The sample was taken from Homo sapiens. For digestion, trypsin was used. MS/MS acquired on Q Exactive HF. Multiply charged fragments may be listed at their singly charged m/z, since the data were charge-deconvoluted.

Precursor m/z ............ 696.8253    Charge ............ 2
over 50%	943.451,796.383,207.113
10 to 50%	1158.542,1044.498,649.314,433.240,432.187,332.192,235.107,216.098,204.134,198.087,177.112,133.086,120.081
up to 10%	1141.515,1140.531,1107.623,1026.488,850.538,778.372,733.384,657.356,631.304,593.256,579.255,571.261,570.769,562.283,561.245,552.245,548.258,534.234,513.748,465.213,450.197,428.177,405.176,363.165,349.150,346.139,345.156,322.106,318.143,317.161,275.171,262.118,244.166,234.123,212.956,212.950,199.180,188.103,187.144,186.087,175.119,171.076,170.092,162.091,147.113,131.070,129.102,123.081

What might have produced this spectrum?
  SFNTFFSETGAGK | 99%

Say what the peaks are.
147.113 = y1; 204.134 = y2; 275.171 = y3; 332.192 = y4; 433.240 = y5; 562.283 = y6; 649.314 = y7; 796.383 = y8; 943.451 = y9; 1044.498 = y10; 1158.542 = y11; 235.107 = b2; 349.150 = b3; 450.197 = b4; 129.102 = y1-H2O; 631.304 = y7-H2O; 778.372 = y8-H2O; 1026.488 = y10-H2O; 513.748 = y10-H2O^2+; 1140.531 = y11-H2O; 1141.515 = y11-NH3; 570.769 = y11-H2O^2+; 571.261 = y11-NH3^2+; 432.187 = b4-H2O; 579.255 = b5-H2O; 207.113 = a2; 186.087 = internal GAG; 188.103 = internal NT-CO; 198.087 = internal NT-H2O; 216.098 = internal NT; 234.123 = internal FN-CO; 262.118 = internal FN; 345.156 = internal FNT-H2O; 363.165 = internal FNT; 120.081 = imm(F)

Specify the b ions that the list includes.
b2, b3 and b4.

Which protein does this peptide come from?
Tubulin alpha-1A chain (TUBA1A, Q71U36), residues 48 to 60 (not unique: other genes encoding it, 4).